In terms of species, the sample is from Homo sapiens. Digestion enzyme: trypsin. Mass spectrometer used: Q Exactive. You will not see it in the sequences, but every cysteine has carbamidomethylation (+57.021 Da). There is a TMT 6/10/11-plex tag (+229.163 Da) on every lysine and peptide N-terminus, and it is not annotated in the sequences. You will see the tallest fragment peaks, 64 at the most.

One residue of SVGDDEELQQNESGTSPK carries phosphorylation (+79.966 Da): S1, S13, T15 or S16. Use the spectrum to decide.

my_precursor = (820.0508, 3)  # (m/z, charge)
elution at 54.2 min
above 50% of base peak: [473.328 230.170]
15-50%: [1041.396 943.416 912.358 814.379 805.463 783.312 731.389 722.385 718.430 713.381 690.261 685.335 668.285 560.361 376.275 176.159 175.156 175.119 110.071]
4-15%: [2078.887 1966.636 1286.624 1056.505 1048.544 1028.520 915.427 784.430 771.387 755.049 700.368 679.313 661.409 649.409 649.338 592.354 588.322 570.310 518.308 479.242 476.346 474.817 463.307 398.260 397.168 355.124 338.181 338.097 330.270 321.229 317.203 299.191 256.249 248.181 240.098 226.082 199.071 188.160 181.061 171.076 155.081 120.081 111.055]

With the modification at S1, the peptide reads S[+79.9663]VGDDEELQQNESGTSPK. There is a fit between b5 at 783.312, y6 at 805.463 and b7 at 1041.396 and S1, and none between b5 at 783.312, y6 at 805.463 and b7 at 1041.396 and S13. On the basis of b5 at 783.312, y6 at 805.463 and b7 at 1041.396, the site that fits is S1, not T15. Localization to S1 is in line with b5 at 783.312, y6 at 805.463 and b7 at 1041.396; localization to S16 is not.

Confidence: high, 99%
Peak annotations: 230.170 [whole tag] | 376.275 [y1] | 397.168 [b1] | 398.260 [b2-H3PO4] | 473.328 [y2] | 560.361 [y3] | 570.310 [b4-H3PO4] | 661.409 [y4] | 668.285 [b4] | 685.335 [b5-H3PO4] | 700.368 [y11-H2O^2] | 718.430 [y5] | 783.312 [b5] | 805.463 [y6] | 814.379 [parent-NH3^3] | 912.358 [b6] | 943.416 [b7-H3PO4] | 1041.396 [b7] | 1048.544 [y8] | 1056.505 [b8-H3PO4]